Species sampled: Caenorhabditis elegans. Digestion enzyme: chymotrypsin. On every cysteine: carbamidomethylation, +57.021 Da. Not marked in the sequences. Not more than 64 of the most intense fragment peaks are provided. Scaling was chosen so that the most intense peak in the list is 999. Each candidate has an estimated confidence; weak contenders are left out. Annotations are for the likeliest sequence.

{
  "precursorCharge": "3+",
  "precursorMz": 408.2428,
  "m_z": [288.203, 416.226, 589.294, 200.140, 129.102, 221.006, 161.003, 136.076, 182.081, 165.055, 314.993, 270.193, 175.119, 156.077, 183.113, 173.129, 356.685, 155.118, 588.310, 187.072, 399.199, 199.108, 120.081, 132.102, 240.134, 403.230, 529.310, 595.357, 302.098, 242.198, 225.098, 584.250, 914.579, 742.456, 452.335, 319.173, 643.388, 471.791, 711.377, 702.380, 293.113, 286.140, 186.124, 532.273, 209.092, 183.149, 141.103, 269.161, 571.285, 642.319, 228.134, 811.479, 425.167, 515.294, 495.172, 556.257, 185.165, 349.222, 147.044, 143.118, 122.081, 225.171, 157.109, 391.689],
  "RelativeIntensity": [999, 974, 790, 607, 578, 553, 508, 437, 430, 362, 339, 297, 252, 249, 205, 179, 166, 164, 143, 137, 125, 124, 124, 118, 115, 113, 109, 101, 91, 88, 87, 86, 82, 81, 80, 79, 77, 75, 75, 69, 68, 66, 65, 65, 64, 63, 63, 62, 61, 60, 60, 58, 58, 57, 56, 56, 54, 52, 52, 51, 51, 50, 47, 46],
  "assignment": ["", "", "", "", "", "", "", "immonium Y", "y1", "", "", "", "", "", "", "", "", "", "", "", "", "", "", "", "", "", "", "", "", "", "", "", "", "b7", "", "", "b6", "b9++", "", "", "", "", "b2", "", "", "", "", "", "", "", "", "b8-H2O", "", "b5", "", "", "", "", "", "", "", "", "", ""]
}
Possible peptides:
1. KGKNSKVSLVY 90%
Modifications: none
Elemental formula: C55H95N15O16
Mass error: -1.3 ppm
Intensity explained: 11%
Protein: ATP synthase subunit beta, mitochondrial (atp-2, P46561)
Protein positions: 268-278
Order not shown by the fragments: K1-G2, K3-S5, S8-L9